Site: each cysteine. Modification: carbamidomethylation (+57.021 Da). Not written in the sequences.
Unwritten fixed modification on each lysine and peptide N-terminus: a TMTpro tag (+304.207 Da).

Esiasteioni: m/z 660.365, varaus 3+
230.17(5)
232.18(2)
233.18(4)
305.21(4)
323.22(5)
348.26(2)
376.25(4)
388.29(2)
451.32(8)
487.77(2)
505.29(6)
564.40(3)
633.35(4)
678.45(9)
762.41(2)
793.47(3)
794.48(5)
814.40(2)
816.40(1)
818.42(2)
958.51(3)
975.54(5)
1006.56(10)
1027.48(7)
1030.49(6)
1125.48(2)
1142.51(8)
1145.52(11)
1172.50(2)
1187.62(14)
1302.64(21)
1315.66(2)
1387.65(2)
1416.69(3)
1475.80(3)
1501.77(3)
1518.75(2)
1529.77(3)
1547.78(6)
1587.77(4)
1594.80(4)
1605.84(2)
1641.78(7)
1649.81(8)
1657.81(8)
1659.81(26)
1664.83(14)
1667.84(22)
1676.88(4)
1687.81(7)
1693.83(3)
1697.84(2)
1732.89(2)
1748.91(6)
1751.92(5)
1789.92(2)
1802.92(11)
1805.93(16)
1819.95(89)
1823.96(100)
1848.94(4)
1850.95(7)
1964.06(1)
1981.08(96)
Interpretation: AEQQGRPDDNLK
Confidence: fairly confident, 90%
Could also be: -
Elemental formula: C71[13C]14H141N21[15N]4O28 | Theoretical neutral mass: 1978.0729 Da | Explained intensity: 7% | Bond coverage: 8 of 11 | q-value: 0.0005 | From protein: Adenylate kinase 5 (Ak5, A0A8I6GL77) | Protein positions: 314-325 | Measured neutral mass: 1978.073 Da
Identified fragments: 451.32 y1, 564.40 y2, 678.45 y3, 793.47 y4, 376.25 b1, 505.29 b2, 633.35 b3, 487.77 b6^2+, 348.26 a1, 305.21 tag ion

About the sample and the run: Derived from Rattus norvegicus. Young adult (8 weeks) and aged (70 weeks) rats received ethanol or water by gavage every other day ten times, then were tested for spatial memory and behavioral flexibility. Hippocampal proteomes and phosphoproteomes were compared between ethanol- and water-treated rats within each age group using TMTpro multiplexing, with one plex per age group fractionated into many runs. Sample details: material: hippocampus; time: aged (70 weeks old at start); tmt mix: ethanol gavage and water gavage rats; fraction: 16. Proteolytic enzyme: trypsin. Spectra were acquired on Q Exactive HF.